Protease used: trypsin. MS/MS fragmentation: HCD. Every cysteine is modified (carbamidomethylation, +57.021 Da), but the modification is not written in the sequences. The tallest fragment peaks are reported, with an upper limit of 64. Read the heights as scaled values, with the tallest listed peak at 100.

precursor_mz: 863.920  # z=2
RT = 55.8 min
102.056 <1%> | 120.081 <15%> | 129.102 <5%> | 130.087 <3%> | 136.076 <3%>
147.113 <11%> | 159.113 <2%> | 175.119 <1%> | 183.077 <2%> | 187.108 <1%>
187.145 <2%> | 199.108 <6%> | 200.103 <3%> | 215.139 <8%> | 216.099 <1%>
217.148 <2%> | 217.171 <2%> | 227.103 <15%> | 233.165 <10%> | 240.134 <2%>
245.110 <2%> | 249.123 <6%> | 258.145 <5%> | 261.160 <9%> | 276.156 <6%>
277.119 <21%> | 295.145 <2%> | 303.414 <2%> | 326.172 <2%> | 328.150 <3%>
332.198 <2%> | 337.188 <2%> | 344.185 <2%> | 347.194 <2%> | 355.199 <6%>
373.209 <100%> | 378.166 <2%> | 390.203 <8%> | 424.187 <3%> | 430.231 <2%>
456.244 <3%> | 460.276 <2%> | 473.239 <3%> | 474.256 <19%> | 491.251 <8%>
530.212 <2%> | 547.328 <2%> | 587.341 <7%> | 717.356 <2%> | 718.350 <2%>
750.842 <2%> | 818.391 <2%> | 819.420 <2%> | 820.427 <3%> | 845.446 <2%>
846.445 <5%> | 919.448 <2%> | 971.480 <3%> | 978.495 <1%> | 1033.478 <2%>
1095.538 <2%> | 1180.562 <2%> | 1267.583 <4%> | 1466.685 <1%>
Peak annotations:
y1 +K: 147.113
y2 +E: 276.156
y3 +A: 347.194
y4 +I: 460.276
y7 +NED: 818.391
y8 +T: 919.448
y9 +N: 1033.478
y10 +F: 1180.562
y13 +AQS: 1466.685
b2 +FL: 261.160
b3 +A: 332.198
b11: 1267.583
y1-18: 129.102
y1-17: 130.087
y2-18: 258.145
a2: 233.165
imm(E): 102.056
imm(F): 120.081
Candidate peptides:
- FLAQSFNTNEDIAEK (high, 99%)
Mods: none; Elemental formula: C76H115N19O27; Calculated mass: 1725.8210 Da; Matched intensity: 23%; Neutral mass: 1725.825 Da